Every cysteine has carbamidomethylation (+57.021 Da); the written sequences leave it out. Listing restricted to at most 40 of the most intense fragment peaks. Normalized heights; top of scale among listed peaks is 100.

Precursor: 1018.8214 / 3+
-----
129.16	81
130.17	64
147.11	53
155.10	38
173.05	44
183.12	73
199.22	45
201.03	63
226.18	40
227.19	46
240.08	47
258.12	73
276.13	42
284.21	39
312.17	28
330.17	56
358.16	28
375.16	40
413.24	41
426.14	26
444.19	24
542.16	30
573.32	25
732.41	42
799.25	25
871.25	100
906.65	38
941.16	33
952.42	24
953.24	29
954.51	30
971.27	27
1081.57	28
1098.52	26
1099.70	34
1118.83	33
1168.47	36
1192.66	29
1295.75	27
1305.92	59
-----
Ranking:
#1 EAENPEGEEKEAATLEVERPLPMEVEK as its M+1 isotope	0.90
PTMs: none | Bond coverage: 13 of 26 | Order not fixed by the main ion series: E1-A2, P5-E6, G7-E8, E9-K10, A13-E18, R19-L21, P22-E24
Interpreted peaks:
-----
129.16	81 = y1-H2O+
130.17	64 = ?
147.11	53 = y1+
155.10	38 = ?
173.05	44 = a2+
183.12	73 = b2-H2O+
199.22	45 = ?
201.03	63 = b2+
226.18	40 = ?
227.19	46 = ?
240.08	47 = ?
258.12	73 = ?
276.13	42 = y2+
284.21	39 = ?
312.17	28 = b3-H2O+
330.17	56 = b3+
358.16	28 = y3-NH3+
375.16	40 = y3+
413.24	41 = ?
426.14	26 = b4-H2O+
444.19	24 = b4+
542.16	30 = ?
573.32	25 = ?
732.41	42 = y6+
799.25	25 = ?
871.25	100 = y15++
906.65	38 = y16++
941.16	33 = ?
952.42	24 = ?
953.24	29 = ?
954.51	30 = ?
971.27	27 = y17++
1081.57	28 = y9-NH3+
1098.52	26 = y9+
1099.70	34 = y19++
1118.83	33 = ?
1168.47	36 = ?
1192.66	29 = y21++
1295.75	27 = ?
1305.92	59 = y23++
-----

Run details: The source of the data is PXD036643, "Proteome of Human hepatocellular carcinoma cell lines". organism=Homo sapiens. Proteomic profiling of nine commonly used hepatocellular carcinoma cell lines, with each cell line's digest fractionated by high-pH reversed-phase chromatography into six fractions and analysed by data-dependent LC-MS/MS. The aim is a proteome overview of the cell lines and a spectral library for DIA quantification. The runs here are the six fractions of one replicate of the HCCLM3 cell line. The sample: run type: fraction series; strain: HCCLM3; material: cultured cells; health: hepatocellular carcinoma; medium: DMEM with 10% fetal bovine serum; extract: whole-cell lysate tryptic peptides, high-pH reversed-phase fractionated; fraction: 1. Digestion protease: trypsin. Instrument: Q Exactive HF; fragmentation: HCD. Fragment tolerance: 0.5 m/z.